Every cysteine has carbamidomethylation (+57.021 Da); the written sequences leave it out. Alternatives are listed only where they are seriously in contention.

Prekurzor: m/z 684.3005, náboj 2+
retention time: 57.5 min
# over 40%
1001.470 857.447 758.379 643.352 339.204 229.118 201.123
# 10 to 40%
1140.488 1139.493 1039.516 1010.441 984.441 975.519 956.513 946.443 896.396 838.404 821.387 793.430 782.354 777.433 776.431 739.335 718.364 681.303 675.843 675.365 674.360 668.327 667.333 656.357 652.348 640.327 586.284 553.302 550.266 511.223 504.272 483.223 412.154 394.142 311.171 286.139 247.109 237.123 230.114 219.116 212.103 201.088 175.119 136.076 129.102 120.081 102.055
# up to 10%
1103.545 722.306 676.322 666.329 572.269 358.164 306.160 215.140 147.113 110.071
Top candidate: DLENNTMEVM[+15.9949]R
Reliability: toss-up
Alternative assignments: DLENNTM[+15.9949]EVMR (toss-up)
Neutral mass: 1366.586 Da
Labelled peaks under the best match:
mz,ion
102.055,E immonium
175.119,y1
201.123,a2
229.118,b2
358.164,b3
550.266,y4
681.303,y5
782.354,y6
896.396,y7
946.443,y8-64
1010.441,y8
1139.493,y9
1140.488,y9 M+1

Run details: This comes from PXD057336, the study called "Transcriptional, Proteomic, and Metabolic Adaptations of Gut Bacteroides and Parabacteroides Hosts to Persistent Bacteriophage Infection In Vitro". enzyme=trypsin. The mass spectrometer used was Orbitrap Exploris 480, with HCD as the fragmentation method.